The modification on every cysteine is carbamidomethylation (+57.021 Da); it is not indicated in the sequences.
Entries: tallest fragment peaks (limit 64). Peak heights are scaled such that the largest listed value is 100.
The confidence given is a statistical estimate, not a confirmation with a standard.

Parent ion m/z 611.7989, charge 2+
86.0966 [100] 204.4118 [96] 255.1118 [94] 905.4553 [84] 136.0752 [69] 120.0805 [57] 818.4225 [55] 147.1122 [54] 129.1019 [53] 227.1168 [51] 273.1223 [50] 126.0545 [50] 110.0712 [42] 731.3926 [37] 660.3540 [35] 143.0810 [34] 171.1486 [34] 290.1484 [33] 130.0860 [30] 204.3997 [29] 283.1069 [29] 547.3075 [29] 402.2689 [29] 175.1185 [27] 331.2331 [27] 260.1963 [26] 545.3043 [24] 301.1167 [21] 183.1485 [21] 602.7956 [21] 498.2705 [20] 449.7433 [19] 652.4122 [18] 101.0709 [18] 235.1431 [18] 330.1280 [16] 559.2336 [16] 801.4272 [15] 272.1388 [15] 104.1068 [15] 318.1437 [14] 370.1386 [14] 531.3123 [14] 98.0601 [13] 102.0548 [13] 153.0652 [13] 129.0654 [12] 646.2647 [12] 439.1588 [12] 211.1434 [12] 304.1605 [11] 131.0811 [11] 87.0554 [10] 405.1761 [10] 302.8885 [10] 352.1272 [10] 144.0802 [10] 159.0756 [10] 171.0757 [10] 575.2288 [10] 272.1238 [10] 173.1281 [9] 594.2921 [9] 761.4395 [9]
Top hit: (ac)-QFSSAEEAALK
P(correct): 85%
Alternatives: -
Formula: C53H83N13O20 | Calculated monoisotopic mass: 1221.5877 Da | Mass error: -3.7 ppm | Organism: Mus musculus | Observed mass: 1221.583 Da | Stretches of unproven order: none
Assigned peaks:
| m/z | ion |
|---|---|
| 147.1122 | y1 |
| 260.1963 | y2 |
| 331.2331 | y3 |
| 402.2689 | y4 |
| 531.3123 | y5 |
| 660.3540 | y6 |
| 731.3926 | y7 |
| 818.4225 | y8 |
| 905.4553 | y9 |
| 171.0757 | b1 |
| 318.1437 | b2 |
| 405.1761 | b3 |
| 129.1019 | y1-H2O |
| 130.0860 | y1-NH3 |
| 301.1167 | b2-NH3 |
| 143.0810 | a1 |
| 290.1484 | a2 |
| 602.7956 | prec-H2O++ |
| 272.1238 | internal EAA |
| 330.1280 | internal AEE |
| 86.0966 | imm(L/I) |
| 101.0709 | imm(Q) |
| 102.0548 | imm(E) |
| 120.0805 | imm(F) |

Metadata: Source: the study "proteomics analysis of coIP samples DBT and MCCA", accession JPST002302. The analysed material came from Mus musculus. Sample conditions: genotype: wild type; treatment: anti-MCCA antibody pull-down. Cleavage enzyme: trypsin. Which instrument and fragmentation? Q Exactive and HCD.